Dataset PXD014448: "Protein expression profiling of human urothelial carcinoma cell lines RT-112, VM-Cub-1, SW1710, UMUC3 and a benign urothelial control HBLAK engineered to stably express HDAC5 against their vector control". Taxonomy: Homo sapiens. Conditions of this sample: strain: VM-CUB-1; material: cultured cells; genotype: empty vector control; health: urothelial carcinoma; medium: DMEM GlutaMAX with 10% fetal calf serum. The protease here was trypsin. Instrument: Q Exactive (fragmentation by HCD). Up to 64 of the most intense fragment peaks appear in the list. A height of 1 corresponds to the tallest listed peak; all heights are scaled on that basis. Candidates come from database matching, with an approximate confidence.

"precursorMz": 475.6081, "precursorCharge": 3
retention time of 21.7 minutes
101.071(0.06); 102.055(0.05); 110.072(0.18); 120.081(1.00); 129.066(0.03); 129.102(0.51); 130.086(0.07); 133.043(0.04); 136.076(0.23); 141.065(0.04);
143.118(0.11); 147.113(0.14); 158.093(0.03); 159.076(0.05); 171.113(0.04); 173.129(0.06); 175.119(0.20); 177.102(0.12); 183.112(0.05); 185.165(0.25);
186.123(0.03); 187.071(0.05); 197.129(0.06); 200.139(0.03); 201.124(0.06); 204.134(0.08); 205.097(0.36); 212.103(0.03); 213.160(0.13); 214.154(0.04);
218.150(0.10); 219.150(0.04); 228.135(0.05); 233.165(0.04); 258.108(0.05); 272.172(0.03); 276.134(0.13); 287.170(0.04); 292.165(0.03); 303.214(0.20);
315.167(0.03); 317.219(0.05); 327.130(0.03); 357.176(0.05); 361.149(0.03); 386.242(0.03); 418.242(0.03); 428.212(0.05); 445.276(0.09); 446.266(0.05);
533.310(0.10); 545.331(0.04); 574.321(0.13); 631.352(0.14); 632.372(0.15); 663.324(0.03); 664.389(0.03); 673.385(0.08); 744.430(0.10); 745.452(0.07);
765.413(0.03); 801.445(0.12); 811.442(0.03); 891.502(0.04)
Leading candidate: (pyro)-QLRRGSLGGALTGR
Confidence: strong, 90%
Other contenders: YKQIFLGGVDKR as its M+1 isotope [very weak, 5%]
More than one peptide fits the precursor and some of the fragments.
Mods: cyclisation to pyroglutamate on the N-terminus
Elemental formula: C59H105N23O18
Explained intensity: 12%
Bonds covered: 5 of 13
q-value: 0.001
Organism: Homo sapiens
Neutral mass: 1423.802 Da
Residues whose order the peaks leave open: Q1-S6, G9-A10, L11-G13
Ions assigned, taking the likeliest candidate: 101.07 immonium Q, 158.09 y1-17, 175.12 y1, 197.13 a2, 446.27 y4, 574.32 y6, 631.35 y7, 744.43 y8